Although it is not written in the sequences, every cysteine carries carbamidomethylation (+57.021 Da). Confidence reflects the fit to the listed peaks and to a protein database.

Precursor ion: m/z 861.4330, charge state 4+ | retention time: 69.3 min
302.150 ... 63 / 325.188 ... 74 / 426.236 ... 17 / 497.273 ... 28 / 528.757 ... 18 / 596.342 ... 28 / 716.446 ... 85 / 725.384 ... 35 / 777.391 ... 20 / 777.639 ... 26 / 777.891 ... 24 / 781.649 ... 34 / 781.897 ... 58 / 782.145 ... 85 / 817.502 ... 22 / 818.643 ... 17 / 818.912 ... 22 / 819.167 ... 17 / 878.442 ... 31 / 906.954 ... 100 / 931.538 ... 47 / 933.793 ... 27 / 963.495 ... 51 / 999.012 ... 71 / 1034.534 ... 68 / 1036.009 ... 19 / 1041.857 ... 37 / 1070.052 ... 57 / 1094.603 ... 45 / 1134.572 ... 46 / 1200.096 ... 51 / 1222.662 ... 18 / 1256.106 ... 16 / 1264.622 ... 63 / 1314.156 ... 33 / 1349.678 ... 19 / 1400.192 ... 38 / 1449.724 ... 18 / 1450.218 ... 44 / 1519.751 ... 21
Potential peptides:
#1 ATFPQVTAVEMEAAAIGHVCHQYNTPFVVVR | 99%
PTMs: only the fixed ones
Molecular formula: C154H236N42O44S2
Monoisotopic mass: 3441.6962 Da
Error: +1.9 ppm
From protein: 5'-methylthioadenosine/S-adenosylhomocysteine nucleosidase (mtnN, Q7N841)
Position in protein: 163-193
Taxon: Photorhabdus laumondii
Residues the ladder does not order: A1-F3, P4-Q5, H18-V19, C20-H21, P26-R31
Labelled peaks: 716.446 [y6] | 817.502 [y7] | 931.538 [y8] | 1094.603 [y9] | 1222.662 [y10] | 1519.751 [y12] | 878.442 [y14²⁺] | 906.954 [y15²⁺] | 963.495 [y16²⁺] | 999.012 [y17²⁺] | 1034.534 [y18²⁺] | 1070.052 [y19²⁺] | 1134.572 [y20²⁺] | 1200.096 [y21²⁺] | 1264.622 [y22²⁺] | 1314.156 [y23²⁺] | 1349.678 [y24²⁺] | 1400.192 [y25²⁺] | 933.793 [y25³⁺] | 1449.724 [y26²⁺] | 1041.857 [y28³⁺] | 781.649 [y28⁴⁺] | 1256.106 [y22-NH3²⁺] | 302.150 [b3-H2O] | 325.188 [int PQV] | 426.236 [int PQVT] | 497.273 [int PQVTA] | 596.342 [int PQVTAV] | 781.897 [y28⁴⁺+i] | 782.145 [y28⁴⁺+2i] | 1450.218 [y26²⁺+i]

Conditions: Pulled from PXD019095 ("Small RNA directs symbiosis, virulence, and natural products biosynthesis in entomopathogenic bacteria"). Sample: Photorhabdus laumondii. Proteins were cut into peptides with trypsin. The data come from Q Exactive.